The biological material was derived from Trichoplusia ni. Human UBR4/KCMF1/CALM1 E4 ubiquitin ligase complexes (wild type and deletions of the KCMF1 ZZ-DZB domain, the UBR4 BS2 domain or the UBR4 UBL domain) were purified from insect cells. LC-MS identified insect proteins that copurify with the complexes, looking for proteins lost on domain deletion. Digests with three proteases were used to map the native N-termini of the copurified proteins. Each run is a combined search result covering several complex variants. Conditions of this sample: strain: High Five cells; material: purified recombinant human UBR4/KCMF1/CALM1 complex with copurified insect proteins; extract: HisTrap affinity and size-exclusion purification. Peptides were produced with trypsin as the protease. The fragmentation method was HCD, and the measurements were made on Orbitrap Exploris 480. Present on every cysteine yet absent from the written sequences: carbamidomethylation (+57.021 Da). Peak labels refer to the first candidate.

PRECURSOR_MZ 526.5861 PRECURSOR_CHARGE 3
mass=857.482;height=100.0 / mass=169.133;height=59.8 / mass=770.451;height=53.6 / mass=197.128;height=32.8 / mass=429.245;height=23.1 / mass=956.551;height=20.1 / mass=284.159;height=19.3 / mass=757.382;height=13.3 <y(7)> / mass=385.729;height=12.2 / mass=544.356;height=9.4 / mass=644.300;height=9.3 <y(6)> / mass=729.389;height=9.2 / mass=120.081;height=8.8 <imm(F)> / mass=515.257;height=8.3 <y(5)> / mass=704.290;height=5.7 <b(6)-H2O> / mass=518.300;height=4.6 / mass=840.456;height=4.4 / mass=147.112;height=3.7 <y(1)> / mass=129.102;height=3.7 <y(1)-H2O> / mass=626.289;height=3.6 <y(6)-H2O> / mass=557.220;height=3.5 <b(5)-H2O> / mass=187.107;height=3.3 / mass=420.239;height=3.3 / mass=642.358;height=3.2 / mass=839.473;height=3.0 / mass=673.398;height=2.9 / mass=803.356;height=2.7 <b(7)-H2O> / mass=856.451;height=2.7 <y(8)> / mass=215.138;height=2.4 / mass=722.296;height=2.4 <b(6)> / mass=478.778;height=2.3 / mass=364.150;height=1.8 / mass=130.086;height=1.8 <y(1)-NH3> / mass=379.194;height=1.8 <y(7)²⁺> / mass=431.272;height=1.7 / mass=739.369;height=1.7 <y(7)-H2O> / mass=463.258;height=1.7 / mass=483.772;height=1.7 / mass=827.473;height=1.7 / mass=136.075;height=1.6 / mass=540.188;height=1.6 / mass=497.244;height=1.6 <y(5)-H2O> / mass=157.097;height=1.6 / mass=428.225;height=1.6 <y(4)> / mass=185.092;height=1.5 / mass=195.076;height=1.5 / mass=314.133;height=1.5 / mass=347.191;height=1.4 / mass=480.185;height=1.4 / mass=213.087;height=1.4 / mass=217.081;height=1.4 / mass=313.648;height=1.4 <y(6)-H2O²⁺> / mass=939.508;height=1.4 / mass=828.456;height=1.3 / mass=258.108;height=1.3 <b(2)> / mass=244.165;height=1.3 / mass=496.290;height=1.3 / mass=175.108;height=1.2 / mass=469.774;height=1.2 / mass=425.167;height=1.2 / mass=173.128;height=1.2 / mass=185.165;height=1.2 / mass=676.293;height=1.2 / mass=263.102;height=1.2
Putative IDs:
1. QETTDFVLESGSHK [almost certain]
Precursor error: -0.3 ppm; Matched intensity: 16%; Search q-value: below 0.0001; From protein: TD and POZ domain-containing protein 5-like (LOC113494595, A0A7E5VKI1); Taxon: Trichoplusia ni; Observed mass: 1576.736 Da; Stretches of unproven order: Q1-E2, T3-F6, G11-H13